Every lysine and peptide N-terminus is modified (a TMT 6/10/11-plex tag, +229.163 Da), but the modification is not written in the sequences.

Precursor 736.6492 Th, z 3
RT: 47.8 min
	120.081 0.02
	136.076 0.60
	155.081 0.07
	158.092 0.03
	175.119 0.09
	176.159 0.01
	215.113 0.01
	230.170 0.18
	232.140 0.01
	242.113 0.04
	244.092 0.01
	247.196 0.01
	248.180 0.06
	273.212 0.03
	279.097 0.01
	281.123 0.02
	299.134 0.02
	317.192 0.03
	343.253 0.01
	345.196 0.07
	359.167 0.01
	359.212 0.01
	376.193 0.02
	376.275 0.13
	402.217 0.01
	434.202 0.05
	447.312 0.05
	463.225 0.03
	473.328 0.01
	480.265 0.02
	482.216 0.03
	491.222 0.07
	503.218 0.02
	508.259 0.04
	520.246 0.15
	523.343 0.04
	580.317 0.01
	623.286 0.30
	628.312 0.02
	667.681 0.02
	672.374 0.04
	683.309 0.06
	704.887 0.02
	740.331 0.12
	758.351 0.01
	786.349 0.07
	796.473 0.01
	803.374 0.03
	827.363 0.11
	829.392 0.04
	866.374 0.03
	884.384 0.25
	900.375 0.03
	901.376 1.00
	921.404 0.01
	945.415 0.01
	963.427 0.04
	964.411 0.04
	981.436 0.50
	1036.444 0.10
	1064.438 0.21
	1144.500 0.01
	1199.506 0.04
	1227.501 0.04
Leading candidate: DYDYDYYPGSGYGSGSGR
ID confidence: very high
Modifications: only the fixed ones
Elemental formula: C95[13C]4H131N22[15N]O35
Precursor mass error: -1.1 ppm
Intensity explained: 85%
Cleavages seen: 16 of 17
Protein: Mrj, isoform E (mrj, A8DYF7)
Residues: 104-121
Species: Drosophila melanogaster
Neutral mass: 2206.926 Da
Residues whose order the peaks leave open: G15-S16
Labelled peaks: 901.376: b5; 136.076: Y immonium; 981.436: y11; 623.286: b3; 884.384: y10; 1064.438: b6; 230.170: tag ion; 520.246: y6; 740.331: y8; 827.363: y9; 1036.444: a6; 175.119: y1; 786.349: b4; 345.196: b1; 491.222: y11++; 155.081: internal PG; 683.309: y7; 1199.506: a7; 963.427: y11-H2O; 508.259: b2; 242.113: internal PGS; 1227.501: b7; 964.411: y11-NH3; 463.225: y5; 866.374: y10-H2O; 158.092: y1-NH3; 482.216: y11-H2O++; 376.193: y4; 299.134: internal PGSG; 480.265: a2; 503.218: y6-NH3; 215.113: y2-NH3; 232.140: y2; 758.351: a4; 1144.500: y12; 359.167: y4-NH3; 279.097: internal YD

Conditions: Sample species: Drosophila melanogaster. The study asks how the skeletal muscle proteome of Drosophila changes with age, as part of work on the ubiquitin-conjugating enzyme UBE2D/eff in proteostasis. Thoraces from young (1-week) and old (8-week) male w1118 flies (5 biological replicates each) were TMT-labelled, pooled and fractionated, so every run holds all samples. Digestion of the proteins employed trypsin. The measurements used Orbitrap Fusion as the mass spectrometer and HCD for fragmentation.